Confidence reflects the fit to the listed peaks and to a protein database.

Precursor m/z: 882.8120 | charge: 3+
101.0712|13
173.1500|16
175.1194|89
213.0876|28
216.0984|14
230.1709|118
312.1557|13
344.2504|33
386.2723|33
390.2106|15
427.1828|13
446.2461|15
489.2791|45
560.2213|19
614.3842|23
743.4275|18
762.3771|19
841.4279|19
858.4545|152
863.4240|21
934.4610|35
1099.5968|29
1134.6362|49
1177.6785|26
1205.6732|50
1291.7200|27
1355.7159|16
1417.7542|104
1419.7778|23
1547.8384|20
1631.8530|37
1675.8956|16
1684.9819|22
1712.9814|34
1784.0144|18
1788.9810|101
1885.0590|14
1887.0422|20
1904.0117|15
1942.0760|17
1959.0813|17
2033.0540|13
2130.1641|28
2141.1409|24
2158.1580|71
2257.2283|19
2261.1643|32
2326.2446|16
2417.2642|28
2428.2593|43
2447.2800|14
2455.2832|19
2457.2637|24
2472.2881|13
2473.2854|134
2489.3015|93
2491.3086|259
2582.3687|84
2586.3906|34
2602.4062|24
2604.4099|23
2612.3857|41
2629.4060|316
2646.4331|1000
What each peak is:
175.1194: y1
390.2106: y3
489.2791: y4
762.3771: y7
863.4240: y8
934.4610: y9
1291.7200: y10
1419.7778: y11
1547.8384: y12
1675.8956: y13
1788.9810: y14
1904.0117: y15
2033.0540: y16
2261.1643: y18
386.2723: b1
614.3842: b3
743.4275: b4
858.4545: b5
1099.5968: b7
1355.7159: b9
1712.9814: b10
1784.0144: b11
1885.0590: b12
1942.0760: b13
2158.1580: b15
2257.2283: b16
841.4279: b5-NH3
2141.1409: b15-NH3
2326.2446: b17-H2O
2455.2832: b18-NH3
1684.9819: a10
2130.1641: a15
2646.4331: precursor
101.0712: imm(Q)
230.1709: cleaved tag
Call: [TMT6plex]-RVEEDIQQQK[TMT6plex]ATGSEVSQR, 99%
Mods: a TMT 6/10/11-plex tag on the N-terminus and a TMT 6/10/11-plex tag on K10; Calculated monoisotopic mass: 2645.4139 Da; Error: +0.1 ppm; Cleavages seen: 15 of 18; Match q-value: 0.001

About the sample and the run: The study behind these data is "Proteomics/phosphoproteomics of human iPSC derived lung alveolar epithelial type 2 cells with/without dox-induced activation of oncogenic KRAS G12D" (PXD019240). Sample source (organism): Homo sapiens. The sample: strain: iPSC line with NKX2-1 GFP and SFTPC tdTomato reporters; material: iPSC-derived alveolar epithelial type 2 cells; genotype: doxycycline-inducible KRAS G12D in AAVS1; extract: whole proteome; tmt mix: doxycycline vs vehicle. The proteins were cleaved with trypsin. Measured on Q Exactive HF-X. These are deconvoluted peaks, so an ion of higher charge, the precursor included, can appear at its 1+ m/z.